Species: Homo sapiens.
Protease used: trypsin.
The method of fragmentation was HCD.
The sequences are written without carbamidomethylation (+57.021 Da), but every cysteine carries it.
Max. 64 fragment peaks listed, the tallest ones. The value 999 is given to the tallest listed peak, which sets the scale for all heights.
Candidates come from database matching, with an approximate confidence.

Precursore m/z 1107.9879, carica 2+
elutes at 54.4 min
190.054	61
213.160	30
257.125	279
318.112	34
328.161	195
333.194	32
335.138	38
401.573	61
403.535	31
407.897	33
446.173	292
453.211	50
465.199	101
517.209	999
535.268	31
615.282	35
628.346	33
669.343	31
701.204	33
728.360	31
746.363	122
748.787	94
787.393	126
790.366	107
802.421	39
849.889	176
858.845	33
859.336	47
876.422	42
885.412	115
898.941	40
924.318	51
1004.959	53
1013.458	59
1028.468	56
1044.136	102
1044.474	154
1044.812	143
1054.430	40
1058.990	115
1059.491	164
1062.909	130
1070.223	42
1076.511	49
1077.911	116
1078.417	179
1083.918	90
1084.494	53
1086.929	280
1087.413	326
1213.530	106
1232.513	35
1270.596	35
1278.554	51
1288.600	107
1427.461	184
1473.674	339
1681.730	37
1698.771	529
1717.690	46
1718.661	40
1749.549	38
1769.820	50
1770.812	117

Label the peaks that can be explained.
790.37 y7; 1084.49 y9 +FF; 1213.53 y10 +E; 1473.67 y12 +PY; 1698.77 y14 +PQ; 849.89 y14++; 1769.82 y15 +A; 885.41 y15++; 1013.46 y17++ +QQ; 190.05 b1 +(+42.01)-M(+15.99); 318.11 b2 +Q; 446.17 b3 +Q; 517.21 b4 +A; 1278.55 b10; 1681.73 y14-NH3; 1004.96 y17-NH3++; 453.21 b4-CH4SO; 257.13 int. QQ; 328.16 int. QQA; 615.28 int. PQPYE

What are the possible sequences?
(+42.01)-M(+15.99)QQAPQPYEFFSEENSPK
Confidence in the match: high